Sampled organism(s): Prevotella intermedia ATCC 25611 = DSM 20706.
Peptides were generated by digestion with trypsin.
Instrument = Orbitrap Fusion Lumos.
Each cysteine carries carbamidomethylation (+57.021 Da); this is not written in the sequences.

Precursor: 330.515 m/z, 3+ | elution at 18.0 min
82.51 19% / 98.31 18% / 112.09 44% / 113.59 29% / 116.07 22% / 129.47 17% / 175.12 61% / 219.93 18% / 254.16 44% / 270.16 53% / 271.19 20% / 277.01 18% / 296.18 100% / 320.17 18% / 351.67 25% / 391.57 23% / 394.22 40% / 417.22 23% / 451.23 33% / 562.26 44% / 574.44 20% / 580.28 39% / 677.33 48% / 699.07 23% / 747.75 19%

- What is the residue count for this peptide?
  A total of 7 residues.

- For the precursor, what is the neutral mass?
  It comes to 988.523 Da, via (m/z − 1.00728) × 3.

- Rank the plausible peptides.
  RRPEM(+31.99)LR (very likely, 90%)

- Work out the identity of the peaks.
  * 112.09 = imm. R-NH3
* 175.12 = y1
* 254.16 = internal-RP
* 270.16 = b4++
* 296.18 = b2-NH3
* 351.67 = b5++
* 417.22 = y6++
* 451.23 = y3
* 562.26 = y4-H2O
* 580.28 = y4
* 677.33 = y5